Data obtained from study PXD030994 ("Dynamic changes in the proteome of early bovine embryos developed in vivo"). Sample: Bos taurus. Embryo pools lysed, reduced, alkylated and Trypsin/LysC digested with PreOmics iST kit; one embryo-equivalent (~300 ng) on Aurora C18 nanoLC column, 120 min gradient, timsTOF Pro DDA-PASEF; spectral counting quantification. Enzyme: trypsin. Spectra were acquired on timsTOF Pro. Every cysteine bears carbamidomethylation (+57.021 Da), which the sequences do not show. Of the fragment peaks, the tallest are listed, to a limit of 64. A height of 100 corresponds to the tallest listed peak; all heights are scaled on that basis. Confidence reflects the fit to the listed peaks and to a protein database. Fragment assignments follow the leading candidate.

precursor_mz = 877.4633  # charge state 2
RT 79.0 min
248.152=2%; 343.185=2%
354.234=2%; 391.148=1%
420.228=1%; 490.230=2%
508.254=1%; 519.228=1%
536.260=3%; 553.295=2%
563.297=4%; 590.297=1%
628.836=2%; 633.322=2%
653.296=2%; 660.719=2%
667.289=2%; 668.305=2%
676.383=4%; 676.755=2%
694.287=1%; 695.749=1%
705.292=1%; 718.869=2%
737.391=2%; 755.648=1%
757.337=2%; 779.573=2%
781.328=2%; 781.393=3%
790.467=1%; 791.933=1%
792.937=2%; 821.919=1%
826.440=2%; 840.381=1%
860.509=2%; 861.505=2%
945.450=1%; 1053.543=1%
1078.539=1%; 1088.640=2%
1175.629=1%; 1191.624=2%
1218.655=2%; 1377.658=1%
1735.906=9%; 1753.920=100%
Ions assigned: p (1753.920), y5 (563.297), y6 (676.383), b6 (536.260), b12 (1191.624), b8 (781.328), b7 (667.289), y8 (860.509), y11 (1218.655), y15++ (791.933), b11 (1078.539), b6-NH3 (519.228)
Sequences that fit:
#1 NGGLGHMNIALLSDLTK	0.90
Modified residues: none; Precursor error: -4.1 ppm; From protein: Thioredoxin-dependent peroxide reductase, mitochondrial (PRDX3, P35705); Species: Bos taurus; Stretches of unproven order: N1-G2, G3-H6, A10-L11, S13-K17